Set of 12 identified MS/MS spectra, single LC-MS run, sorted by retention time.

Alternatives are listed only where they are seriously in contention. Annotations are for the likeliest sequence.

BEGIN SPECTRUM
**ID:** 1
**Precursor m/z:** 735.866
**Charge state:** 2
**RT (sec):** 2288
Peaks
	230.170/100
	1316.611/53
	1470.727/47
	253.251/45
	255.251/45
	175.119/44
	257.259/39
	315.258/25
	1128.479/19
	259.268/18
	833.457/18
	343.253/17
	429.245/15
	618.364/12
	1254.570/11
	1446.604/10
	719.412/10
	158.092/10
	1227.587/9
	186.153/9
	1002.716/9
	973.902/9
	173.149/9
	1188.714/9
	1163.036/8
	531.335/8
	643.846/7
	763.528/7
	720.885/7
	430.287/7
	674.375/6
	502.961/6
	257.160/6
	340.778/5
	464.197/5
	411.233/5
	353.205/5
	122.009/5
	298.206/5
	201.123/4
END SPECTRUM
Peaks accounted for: 175.119 [y1], 1128.479 [y10], 343.253 [b1], 430.287 [b2], 531.335 [b3], 618.364 [b4], 719.412 [b5], 833.457 [b6], 158.092 [y1-17], 257.160 [y2-17], 315.258 [a1], 1470.727 [precursor], 230.170 [cleaved tag]
Shortlist:
- [+229.1629]-ISTSTNC[+45.9877]NTVR | 90%

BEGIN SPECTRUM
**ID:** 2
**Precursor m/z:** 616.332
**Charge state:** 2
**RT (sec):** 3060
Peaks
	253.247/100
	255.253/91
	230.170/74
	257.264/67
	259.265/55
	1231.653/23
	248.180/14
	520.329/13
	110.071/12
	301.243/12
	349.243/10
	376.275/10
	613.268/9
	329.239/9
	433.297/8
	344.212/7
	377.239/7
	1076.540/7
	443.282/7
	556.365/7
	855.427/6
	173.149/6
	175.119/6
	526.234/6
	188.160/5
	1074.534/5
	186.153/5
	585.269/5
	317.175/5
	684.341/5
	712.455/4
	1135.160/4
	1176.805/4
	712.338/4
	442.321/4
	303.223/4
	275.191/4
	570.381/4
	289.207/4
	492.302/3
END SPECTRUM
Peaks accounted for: 376.275 [y1], 433.297 [y2], 520.329 [y3], 855.427 [y6], 377.239 [b1], 526.234 [b2], 613.268 [b3], 712.338 [b4], 349.243 [a1], 585.269 [a3], 684.341 [a4], 1231.653 [precursor], 230.170 [cleaved tag]
Shortlist:
- [+229.1629]-FC[+45.9877]SVSGK[+229.1629] | 90%

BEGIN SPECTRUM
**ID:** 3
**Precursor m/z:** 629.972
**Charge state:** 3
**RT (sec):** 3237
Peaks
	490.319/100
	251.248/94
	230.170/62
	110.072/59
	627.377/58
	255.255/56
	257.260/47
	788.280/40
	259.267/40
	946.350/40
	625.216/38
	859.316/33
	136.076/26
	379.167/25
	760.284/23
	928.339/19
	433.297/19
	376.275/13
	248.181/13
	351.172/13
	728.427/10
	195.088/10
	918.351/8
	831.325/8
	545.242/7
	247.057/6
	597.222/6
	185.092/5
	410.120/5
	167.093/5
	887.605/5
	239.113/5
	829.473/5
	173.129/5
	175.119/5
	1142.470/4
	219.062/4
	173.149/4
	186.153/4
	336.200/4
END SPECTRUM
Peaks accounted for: 376.275 [y1], 433.297 [y2], 490.319 [y3], 627.377 [y4], 728.427 [y5], 829.473 [y6], 379.167 [b1], 625.216 [b3], 788.280 [b4], 859.316 [b5], 946.350 [b6], 928.339 [b6-18], 1142.470 [b8-18], 351.172 [a1], 597.222 [a3], 760.284 [a4], 831.325 [a5], 918.351 [a6], 167.093 [internal-HG-28], 195.088 [internal-HG], 219.062 [internal-PC[+45.9877]-28], 239.113 [internal-TH], 247.057 [internal-PC[+45.9877]], 410.120 [internal-PC[+45.9877]Y], 110.072 [imm(H)], 136.076 [imm(Y)], 230.170 [cleaved tag]
Shortlist:
- [+229.1629]-C[+45.9877]PC[+45.9877]YASLTTHGGK[+229.1629] | 90%

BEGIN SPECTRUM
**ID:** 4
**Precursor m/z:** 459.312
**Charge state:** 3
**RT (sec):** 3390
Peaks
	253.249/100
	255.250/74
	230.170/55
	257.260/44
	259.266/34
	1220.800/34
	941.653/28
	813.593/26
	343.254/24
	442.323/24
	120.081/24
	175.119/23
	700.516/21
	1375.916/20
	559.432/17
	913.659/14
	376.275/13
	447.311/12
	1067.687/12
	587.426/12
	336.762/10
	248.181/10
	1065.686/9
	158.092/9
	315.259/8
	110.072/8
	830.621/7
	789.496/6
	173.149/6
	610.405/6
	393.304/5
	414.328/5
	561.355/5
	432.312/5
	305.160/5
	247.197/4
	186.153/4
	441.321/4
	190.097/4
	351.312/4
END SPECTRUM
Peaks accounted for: 175.119 [y1], 789.496 [y6], 587.426 [b1], 700.516 [b2], 813.593 [b3], 941.653 [b4], 158.092 [y1-17], 305.160 [y2-17], 559.432 [a1], 913.659 [a4], 1375.916 [precursor], 120.081 [imm(F)], 230.170 [cleaved tag]
Shortlist:
- [+229.1629]-K[+229.1629]ILQLFR | 95%
Molecular formula: C60[13C]8H116N14[15N]2O13
Intensity explained: 35%
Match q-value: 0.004

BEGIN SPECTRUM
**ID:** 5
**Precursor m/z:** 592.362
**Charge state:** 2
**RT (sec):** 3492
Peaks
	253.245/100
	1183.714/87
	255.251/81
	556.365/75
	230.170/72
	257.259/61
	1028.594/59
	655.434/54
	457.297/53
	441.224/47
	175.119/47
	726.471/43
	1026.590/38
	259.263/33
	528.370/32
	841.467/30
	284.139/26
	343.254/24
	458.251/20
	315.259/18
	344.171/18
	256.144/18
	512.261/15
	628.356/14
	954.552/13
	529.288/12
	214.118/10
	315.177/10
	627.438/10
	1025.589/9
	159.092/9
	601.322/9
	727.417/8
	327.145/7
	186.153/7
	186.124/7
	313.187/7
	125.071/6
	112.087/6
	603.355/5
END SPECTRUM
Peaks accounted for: 175.119 [y1], 458.251 [y3], 529.288 [y4], 628.356 [y5], 841.467 [y7], 343.254 [b1], 457.297 [b2], 556.365 [b3], 655.434 [b4], 726.471 [b5], 344.171 [y2-17], 441.224 [y3-17], 512.261 [y4-17], 315.259 [a1], 528.370 [a3], 627.438 [a4], 1183.714 [precursor], 186.124 [internal-NV-28], 214.118 [internal-NV], 256.144 [internal-PW-28], 284.139 [internal-PW], 313.187 [internal-NVV], 112.087 [imm(R-17)], 159.092 [imm(W)], 230.170 [cleaved tag]
Shortlist:
- [+229.1629]-LNVVAPWR | 99%
Molecular formula: C53[13C]4H91N14[15N]O12
Intensity explained: 63%
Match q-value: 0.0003

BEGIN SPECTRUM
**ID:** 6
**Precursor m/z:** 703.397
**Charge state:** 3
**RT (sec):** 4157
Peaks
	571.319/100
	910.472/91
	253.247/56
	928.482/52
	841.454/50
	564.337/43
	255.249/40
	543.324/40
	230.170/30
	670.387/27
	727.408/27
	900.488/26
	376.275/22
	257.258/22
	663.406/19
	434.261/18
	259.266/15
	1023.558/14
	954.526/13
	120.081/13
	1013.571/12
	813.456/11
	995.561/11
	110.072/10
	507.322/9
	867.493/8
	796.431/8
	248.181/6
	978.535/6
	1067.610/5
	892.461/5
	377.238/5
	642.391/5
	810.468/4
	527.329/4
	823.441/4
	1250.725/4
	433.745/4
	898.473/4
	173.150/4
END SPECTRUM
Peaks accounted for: 376.275 [y1], 564.337 [y3], 663.406 [y4], 810.468 [y5], 867.493 [y6], 954.526 [y7], 1067.610 [y8], 377.238 [b1], 434.261 [b2], 571.319 [b3], 670.387 [b4], 727.408 [b5], 841.454 [b6], 928.482 [b7], 823.441 [b6-18], 910.472 [b7-18], 1023.558 [b8-18], 543.324 [a3], 642.391 [a4], 813.456 [a6], 900.488 [a7], 110.072 [imm(H)], 120.081 [imm(F)], 230.170 [cleaved tag]
Shortlist:
- [+229.1629]-FGHVGNSILSGFVGMK[+229.1629] | 99%
Molecular formula: C91[13C]8H156N22[15N]2O24S
Intensity explained: 75%
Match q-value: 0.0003

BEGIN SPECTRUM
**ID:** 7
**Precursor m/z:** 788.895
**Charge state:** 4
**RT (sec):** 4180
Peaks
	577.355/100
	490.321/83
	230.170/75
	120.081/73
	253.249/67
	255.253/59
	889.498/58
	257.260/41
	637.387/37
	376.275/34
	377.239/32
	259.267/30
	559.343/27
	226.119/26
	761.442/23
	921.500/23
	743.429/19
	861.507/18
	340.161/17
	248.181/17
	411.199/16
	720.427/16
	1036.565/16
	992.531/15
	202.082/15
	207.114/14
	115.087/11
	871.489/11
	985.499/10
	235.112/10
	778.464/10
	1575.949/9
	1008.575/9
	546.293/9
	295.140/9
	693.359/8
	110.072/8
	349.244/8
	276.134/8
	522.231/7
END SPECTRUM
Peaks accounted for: 376.275 [y1], 637.387 [y3], 985.499 [y6], 377.239 [b1], 490.321 [b2], 577.355 [b3], 761.442 [b5], 889.498 [b6], 1036.565 [b7], 720.427 [y4-64], 921.500 [y6-64], 992.531 [y7-64], 559.343 [b3-18], 743.429 [b5-18], 871.489 [b6-18], 349.244 [a1], 861.507 [a6], 1008.575 [a7], 202.082 [internal-SN], 226.119 [internal-QP], 276.134 [internal-QF], 340.161 [internal-PQN], 411.199 [internal-PQNA], 120.081 [imm(F)], 230.170 [cleaved tag]
Shortlist:
- [+229.1629]-FLSPSQFSNSSFQPQNAASNM[+15.9949]FNK[+229.1629] | 90%
Molecular formula: C134[13C]8H212N34[15N]2O43S
Intensity explained: 71%
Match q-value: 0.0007

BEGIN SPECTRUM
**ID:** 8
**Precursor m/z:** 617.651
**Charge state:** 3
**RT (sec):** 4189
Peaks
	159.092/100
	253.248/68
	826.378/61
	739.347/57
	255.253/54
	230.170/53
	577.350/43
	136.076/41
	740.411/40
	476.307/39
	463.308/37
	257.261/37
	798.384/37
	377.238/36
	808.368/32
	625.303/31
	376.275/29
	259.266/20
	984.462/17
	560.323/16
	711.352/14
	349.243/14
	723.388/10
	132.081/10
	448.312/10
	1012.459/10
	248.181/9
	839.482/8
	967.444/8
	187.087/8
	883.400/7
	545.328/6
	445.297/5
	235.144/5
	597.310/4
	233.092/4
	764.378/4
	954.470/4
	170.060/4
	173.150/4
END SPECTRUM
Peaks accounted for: 376.275 [y1], 463.308 [y2], 577.350 [y3], 740.411 [y4], 839.482 [y5], 377.238 [b1], 476.307 [b2], 625.303 [b3], 739.347 [b4], 826.378 [b5], 1012.459 [b6], 445.297 [y2-18], 560.323 [y3-17], 723.388 [y4-17], 808.368 [b5-18], 349.243 [a1], 448.312 [a2], 597.310 [a3], 711.352 [a4], 798.384 [a5], 984.462 [a6], 136.076 [imm(Y)], 159.092 [imm(W)], 230.170 [cleaved tag]
Shortlist:
- [+229.1629]-FVC[+45.9877]NSWVYNSK[+229.1629] | 90%

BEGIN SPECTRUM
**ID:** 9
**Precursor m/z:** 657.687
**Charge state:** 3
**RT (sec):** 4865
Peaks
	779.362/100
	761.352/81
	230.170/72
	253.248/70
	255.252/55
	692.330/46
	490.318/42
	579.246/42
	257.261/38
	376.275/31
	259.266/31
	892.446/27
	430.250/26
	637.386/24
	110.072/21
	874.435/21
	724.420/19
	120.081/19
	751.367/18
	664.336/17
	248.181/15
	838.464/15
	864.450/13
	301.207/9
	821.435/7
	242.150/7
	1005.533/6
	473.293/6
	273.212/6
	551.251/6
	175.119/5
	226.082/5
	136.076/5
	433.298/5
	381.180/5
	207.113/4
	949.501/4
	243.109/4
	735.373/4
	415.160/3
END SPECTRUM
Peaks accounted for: 376.275 [y1], 490.318 [y2], 637.386 [y3], 724.420 [y4], 838.464 [y5], 301.207 [b1], 430.250 [b2], 579.246 [b3], 692.330 [b4], 779.362 [b5], 892.446 [b6], 1005.533 [b7], 473.293 [y2-17], 821.435 [y5-17], 949.501 [y6-17], 761.352 [b5-18], 874.435 [b6-18], 273.212 [a1], 551.251 [a3], 664.336 [a4], 751.367 [a5], 864.450 [a6], 242.150 [internal-LQ], 243.109 [internal-QN], 120.081 [imm(F)], 230.170 [cleaved tag]
Shortlist:
- [+229.1629]-AEC[+45.9877]LSILQNSFNK[+229.1629] | 90%

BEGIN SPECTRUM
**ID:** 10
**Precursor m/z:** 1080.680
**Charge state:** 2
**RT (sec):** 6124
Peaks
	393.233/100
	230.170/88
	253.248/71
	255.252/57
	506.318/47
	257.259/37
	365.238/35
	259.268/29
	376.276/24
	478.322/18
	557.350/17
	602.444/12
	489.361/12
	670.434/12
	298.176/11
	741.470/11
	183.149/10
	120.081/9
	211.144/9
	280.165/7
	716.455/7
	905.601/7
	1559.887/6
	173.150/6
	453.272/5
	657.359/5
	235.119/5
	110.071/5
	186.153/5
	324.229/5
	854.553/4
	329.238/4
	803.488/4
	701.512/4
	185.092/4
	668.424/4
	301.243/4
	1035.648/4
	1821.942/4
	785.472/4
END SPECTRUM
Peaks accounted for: 376.276 [y1], 489.361 [y2], 602.444 [y3], 701.512 [y4], 905.601 [y6], 393.233 [b1], 506.318 [b2], 716.455 [b4], 803.488 [b5], 670.434 [y10-18^2+], 785.472 [b5-18], 365.238 [a1], 478.322 [a2], 183.149 [internal-IP-28], 185.092 [internal-SP], 211.144 [internal-IP], 280.165 [internal-PIS-18], 298.176 [internal-PIS], 324.229 [internal-IPI], 453.272 [internal-PILE], 657.359 [internal-PILEGF], 120.081 [imm(F)], 230.170 [cleaved tag]
Shortlist:
- [+229.1629]-YIPISPILEGFVILK[+229.1629] | 99%
Molecular formula: C101[13C]8H176N18[15N]2O24
Intensity explained: 62%
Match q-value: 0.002

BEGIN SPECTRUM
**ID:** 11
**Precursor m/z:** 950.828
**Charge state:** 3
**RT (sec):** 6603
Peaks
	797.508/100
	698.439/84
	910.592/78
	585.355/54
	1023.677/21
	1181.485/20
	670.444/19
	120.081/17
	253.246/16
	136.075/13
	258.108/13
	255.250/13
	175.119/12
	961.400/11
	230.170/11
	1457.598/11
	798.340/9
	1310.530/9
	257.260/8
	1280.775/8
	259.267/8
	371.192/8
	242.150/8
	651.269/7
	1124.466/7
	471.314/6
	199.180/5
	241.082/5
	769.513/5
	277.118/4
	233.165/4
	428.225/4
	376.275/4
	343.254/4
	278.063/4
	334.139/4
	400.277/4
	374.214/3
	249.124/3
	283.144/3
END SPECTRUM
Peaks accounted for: 175.119 [y1], 374.214 [y3], 651.269 [y5], 798.340 [y6], 961.400 [y7], 1124.466 [y8], 1181.485 [y9], 1310.530 [y10], 1457.598 [y11], 343.254 [b1], 400.277 [b2], 471.314 [b3], 585.355 [b4], 698.439 [b5], 797.508 [b6], 910.592 [b7], 1023.677 [b8], 1280.775 [b10], 670.444 [a5], 769.513 [a6], 242.150 [internal-IQ], 249.124 [internal-FE-28], 258.108 [internal-QE], 277.118 [internal-FE], 278.063 [internal-C[+45.9877]Q], 334.139 [internal-FEG], 371.192 [internal-IQE], 120.081 [imm(F)], 136.075 [imm(Y)], 230.170 [cleaved tag]
Shortlist:
- [+229.1629]-LGANIVLIQELFEGYYFC[+45.9877]QAQR | 90%

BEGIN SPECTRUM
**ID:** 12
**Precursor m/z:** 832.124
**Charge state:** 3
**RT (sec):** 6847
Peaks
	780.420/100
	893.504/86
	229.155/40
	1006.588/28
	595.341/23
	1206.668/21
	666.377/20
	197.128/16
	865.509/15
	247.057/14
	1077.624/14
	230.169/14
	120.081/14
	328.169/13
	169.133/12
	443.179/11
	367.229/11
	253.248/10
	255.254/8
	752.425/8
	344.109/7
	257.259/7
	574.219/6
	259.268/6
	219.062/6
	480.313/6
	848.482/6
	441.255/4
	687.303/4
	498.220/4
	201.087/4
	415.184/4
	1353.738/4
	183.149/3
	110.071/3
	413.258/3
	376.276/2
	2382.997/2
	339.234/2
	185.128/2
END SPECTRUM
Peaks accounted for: 229.155 [y2], 367.229 [b1], 480.313 [b2], 595.341 [b3], 666.377 [b4], 780.420 [b5], 893.504 [b6], 1006.588 [b7], 1077.624 [b8], 1206.668 [b9], 1353.738 [b10], 339.234 [a1], 752.425 [a5], 865.509 [a6], 169.133 [internal-PV-28], 185.128 [internal-LA], 197.128 [internal-PV], 201.087 [internal-AE], 219.062 [internal-PC[+45.9877]-28], 247.057 [internal-PC[+45.9877]], 328.169 [internal-PVM], 344.109 [internal-PC[+45.9877]P], 441.255 [internal-PVML], 443.179 [internal-PC[+45.9877]PV], 574.219 [internal-PC[+45.9877]PVM], 687.303 [internal-PC[+45.9877]PVML], 110.071 [imm(H)], 120.081 [imm(F)], 230.169 [cleaved tag]
Shortlist:
- [+229.1629]-HIDANLLAEFIPC[+45.9877]PVMLLPL | 90%

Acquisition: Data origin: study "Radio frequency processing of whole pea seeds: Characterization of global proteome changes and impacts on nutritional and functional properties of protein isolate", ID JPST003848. The sample was obtained from Lathyrus oleraceus subsp. oleraceus. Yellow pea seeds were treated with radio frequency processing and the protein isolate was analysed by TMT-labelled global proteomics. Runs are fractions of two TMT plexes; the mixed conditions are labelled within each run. Sample conditions: material: seed protein isolate. Enzyme: trypsin. The instrument used was Q Exactive.